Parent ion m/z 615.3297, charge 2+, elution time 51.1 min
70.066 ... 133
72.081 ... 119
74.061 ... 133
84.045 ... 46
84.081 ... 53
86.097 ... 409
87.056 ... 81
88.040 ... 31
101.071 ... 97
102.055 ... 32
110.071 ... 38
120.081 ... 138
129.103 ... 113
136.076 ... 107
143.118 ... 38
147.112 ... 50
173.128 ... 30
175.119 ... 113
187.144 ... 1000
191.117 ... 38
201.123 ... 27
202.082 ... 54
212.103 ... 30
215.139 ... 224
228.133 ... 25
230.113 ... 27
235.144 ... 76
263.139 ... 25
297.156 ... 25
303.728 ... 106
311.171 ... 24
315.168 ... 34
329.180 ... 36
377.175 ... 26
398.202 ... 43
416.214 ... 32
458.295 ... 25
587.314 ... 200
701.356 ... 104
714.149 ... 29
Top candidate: TINSLNPLSDR
Assignment confidence: 0.99
Molecular formula: C51H88N16O19
Calculated mass: 1228.6412 Da
Error: +3.0 ppm
Explained intensity: 71%
Backbone bonds with an ion: 7 of 10
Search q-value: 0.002
Precursor neutral mass: 1228.645 Da
Order not fixed by the main ion series: T1-I2, P7-L8, S9-D10
Peak assignments:
70.066	Imm-P
74.061	a1
86.097	Imm-L/I
87.056	Imm-N
88.040	Imm-D
173.128	int SL-28
175.119	y1
187.144	a2
201.123	int SL
202.082	int NS
212.103	int NP
215.139	b2
228.133	int IN
297.156	int INS-18
311.171	b3-18
315.168	int INS
329.180	b3
377.175	y3
398.202	b4-18
416.214	b4
587.314	y5
701.356	y6

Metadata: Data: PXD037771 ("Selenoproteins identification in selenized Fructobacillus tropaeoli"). Sample origin: Fructobacillus tropaeoli. Sample conditions: strain: CRL 2034; material: cell-free extract; medium: MRSf; time: 24 h growth; extract: size-exclusion chromatography selenium peak fraction, trypsin digest. Digestion protease: trypsin. Spectra were acquired by HCD fragmentation; the instrument was Q Exactive HF.